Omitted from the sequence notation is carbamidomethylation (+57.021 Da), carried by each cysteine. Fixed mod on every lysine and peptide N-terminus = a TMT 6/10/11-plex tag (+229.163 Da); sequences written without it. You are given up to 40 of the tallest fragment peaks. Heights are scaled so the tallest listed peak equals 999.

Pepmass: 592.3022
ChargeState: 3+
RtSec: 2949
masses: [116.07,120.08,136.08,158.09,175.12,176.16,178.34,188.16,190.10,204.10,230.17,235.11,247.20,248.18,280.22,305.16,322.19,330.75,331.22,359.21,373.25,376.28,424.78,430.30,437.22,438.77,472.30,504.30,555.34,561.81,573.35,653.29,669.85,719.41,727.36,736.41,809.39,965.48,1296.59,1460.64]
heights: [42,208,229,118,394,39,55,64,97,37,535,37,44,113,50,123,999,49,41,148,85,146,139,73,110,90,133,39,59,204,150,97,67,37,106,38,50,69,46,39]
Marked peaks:
322.19	y2
230.17	whole tag
175.12	y1
120.08	F immonium
561.81	b6^2
305.16	y2-NH3
158.09	y1-NH3
437.22	y3
727.36	b9^2
653.29	y5
438.77	b4^2
373.25	b3^2
669.85	b8^2
504.30	b5^2
Top hit: KTGMMDTDDFR - high, 99%
Modifications: only the fixed ones | Formula: C69[13C]8H125N17[15N]2O24S2 | Calculated mass: 1773.8795 Da | Mass error: +2.9 ppm | Intensity explained: 61% | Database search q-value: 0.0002 | Order taken from the database: K1-G3, T7-D8

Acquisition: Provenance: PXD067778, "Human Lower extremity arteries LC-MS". Taxon: Homo sapiens. The study screens proteins in lower extremity arteries from patients with type 2 diabetes and from non-diabetic controls to find therapeutic targets for diabetic vascular complications. Three diabetic and three control artery samples, obtained at amputation, were labelled with a 6-plex TMT and measured together in repeated injections. Conditions of this sample: material: lower extremity artery. The proteins had been digested by trypsin. Recorded with HCD fragmentation (instrument: TripleTOF 5600).